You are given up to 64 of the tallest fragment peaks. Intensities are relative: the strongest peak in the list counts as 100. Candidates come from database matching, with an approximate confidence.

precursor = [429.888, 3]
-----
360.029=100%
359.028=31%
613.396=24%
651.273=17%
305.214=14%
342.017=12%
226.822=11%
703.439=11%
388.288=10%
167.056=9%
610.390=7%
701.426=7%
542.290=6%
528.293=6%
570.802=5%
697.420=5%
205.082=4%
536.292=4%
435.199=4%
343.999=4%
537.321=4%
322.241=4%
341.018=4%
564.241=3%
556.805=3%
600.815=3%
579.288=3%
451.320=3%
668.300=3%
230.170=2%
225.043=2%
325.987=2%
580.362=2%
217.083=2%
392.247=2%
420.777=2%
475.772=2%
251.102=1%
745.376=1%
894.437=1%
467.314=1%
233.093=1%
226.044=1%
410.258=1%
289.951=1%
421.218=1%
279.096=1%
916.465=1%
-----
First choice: SERYDK[+304.2071]GE (confidence 85%)
PTMs: a TMTpro tag on K6 | Monoisotopic mass: 1286.6427 Da | Share of listed intensity explained: 16% | Backbone bonds with an ion: 5 of 7 | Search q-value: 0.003 | Species: Bdellovibrio bacteriovorus | Measured neutral mass: 1286.642 Da | Residues the ladder does not order: R3-D5
Matched peaks:
205.082  y2
536.292  y6 2+
600.815  y7 2+
217.083  b2
651.273  b5
542.290  b6 2+
570.802  b7 2+
305.214  cleaved tag

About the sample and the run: Digestion: trypsin. Acquired on Orbitrap Fusion Lumos.